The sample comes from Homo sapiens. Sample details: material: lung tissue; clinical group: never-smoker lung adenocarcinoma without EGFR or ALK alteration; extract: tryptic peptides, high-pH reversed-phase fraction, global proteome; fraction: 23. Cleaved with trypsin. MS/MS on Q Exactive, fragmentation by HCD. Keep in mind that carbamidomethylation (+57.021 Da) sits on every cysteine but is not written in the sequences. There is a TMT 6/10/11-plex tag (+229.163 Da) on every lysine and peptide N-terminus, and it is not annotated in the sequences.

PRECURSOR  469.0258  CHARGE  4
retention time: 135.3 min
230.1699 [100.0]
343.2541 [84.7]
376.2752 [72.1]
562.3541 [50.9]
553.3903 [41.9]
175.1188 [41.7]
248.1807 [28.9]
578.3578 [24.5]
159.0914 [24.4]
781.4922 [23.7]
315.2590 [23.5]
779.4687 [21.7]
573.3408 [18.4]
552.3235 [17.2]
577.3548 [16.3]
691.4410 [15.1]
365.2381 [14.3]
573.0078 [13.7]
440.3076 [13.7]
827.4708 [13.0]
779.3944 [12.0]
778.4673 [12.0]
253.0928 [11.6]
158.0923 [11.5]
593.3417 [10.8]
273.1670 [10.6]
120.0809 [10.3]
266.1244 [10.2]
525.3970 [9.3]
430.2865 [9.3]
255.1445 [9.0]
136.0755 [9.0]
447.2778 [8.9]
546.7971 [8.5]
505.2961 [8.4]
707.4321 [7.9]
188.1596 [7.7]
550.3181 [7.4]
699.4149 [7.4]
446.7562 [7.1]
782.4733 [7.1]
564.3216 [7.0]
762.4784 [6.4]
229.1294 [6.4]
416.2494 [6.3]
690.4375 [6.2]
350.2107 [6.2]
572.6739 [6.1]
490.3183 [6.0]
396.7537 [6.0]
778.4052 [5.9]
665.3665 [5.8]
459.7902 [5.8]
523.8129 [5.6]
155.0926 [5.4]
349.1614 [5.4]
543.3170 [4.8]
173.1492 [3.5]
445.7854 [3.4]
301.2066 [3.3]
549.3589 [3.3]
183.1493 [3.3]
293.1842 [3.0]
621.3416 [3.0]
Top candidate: LPLLDHQGAHWK (almost certain, 99%)
Modifications: only the fixed ones
Mass error: -1.9 ppm
Matched intensity: 53%
Bonds covered: 9 of 11
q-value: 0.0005
Protein: Battenin (CLN3, Q13286)
Residues: 25-36
Marked peaks:
- 376.2752: y1
- 562.3541: y2
- 699.4149: y3
- 350.2107: y3^2
- 827.4708: y5
- 546.7971: y7^2
- 343.2541: b1
- 440.3076: b2
- 553.3903: b3
- 523.8129: b7^2
- 552.3235: b8^2
- 273.1670: y2-NH3^2
- 543.3170: b8-H2O^2
- 315.2590: a1
- 525.3970: a3
- 253.0928: internal DH
- 266.1244: internal HQ
- 159.0914: immonium W
- 230.1699: cleaved tag